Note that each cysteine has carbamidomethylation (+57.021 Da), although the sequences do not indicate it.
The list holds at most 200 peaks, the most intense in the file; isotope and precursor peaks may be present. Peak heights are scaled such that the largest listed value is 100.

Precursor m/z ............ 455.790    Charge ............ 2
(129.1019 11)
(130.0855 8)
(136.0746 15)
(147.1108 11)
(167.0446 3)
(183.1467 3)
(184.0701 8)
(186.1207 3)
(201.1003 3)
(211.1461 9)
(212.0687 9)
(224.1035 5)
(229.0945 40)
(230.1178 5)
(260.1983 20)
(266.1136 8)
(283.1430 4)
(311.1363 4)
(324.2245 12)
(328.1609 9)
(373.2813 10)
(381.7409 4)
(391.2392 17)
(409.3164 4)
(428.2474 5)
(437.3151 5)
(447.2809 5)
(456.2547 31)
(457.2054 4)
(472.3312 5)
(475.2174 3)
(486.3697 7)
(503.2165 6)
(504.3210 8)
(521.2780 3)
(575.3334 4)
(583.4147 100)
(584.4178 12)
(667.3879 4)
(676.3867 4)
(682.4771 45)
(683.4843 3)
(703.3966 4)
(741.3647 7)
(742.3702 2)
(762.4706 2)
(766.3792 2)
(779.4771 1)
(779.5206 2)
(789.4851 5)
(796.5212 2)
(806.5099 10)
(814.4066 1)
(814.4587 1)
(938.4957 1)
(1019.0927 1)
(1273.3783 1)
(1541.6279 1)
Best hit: NNVPLLLK
Probability correct: 0.99
Other contenders: none found
Elemental formula: C42H75N11O11; Share of listed intensity explained: 58%; Protein's organism: Cicer arietinum; Order taken from the database: none
Annotated peaks: 129.1019 y1-18, 130.0855 y1-17, 147.1108 y1, 201.1003 a2, 212.0687 b2-17, 229.0945 b2, 260.1983 y2, 311.1363 b3-17, 328.1609 b3, 373.2813 y3, 447.2809 precursor-17^2, 486.3697 y4, 521.2780 b5-17, 583.4147 y5, 584.4178 y5 M+1, 682.4771 y6, 683.4843 y6 M+1, 796.5212 y7

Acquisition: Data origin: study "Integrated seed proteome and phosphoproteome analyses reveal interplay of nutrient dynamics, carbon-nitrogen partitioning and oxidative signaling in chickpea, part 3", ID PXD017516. The specimen is from Cicer arietinum. Phenol extraction with methanolic ammonium acetate precipitation, TFE-based in-solution trypsin digestion, TiO2 phosphopeptide enrichment; LC-MS/MS on TripleTOF 6600. For digestion, trypsin was used. The instrument was TripleTOF 6600.